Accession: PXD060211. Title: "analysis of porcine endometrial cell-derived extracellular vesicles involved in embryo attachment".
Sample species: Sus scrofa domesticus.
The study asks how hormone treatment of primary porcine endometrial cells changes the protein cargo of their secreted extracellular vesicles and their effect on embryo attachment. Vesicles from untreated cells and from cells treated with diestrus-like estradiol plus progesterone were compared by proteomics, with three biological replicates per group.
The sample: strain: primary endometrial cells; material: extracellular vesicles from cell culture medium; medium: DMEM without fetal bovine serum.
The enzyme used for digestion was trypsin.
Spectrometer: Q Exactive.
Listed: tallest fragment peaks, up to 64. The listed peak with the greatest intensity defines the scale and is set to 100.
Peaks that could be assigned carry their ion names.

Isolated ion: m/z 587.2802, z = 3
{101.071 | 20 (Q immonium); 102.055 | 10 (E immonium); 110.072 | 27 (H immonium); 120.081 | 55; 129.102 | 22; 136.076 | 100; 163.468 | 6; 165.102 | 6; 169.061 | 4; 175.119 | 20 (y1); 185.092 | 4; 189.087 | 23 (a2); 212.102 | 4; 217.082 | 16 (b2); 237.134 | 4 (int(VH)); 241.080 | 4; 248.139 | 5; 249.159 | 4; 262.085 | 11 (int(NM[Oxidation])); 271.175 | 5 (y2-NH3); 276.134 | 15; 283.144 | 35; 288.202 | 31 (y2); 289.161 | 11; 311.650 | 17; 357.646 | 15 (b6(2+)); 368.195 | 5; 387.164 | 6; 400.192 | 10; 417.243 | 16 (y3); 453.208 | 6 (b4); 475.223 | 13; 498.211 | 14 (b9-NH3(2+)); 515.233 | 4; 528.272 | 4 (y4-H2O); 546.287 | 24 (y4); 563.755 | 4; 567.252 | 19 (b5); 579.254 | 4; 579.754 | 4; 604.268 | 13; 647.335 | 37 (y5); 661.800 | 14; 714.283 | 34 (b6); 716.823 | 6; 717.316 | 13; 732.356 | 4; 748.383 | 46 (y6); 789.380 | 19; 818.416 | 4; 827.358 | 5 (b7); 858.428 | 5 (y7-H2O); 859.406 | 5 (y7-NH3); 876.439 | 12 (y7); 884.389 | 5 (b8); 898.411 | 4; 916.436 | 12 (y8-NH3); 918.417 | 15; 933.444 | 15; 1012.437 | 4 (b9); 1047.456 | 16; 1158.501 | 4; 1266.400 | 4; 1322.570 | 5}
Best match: SEVHNM[Oxidation]LGQTTEELR - confident, 99%
Mods: oxidation on M6; Elemental formula: C71H118N22O28S; Calculated mass: 1758.8207 Da; Precursor mass error: -1.1 ppm; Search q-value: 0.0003; Neutral mass: 1758.819 Da; Order not fixed by the main ion series: S1-E2, V3-H4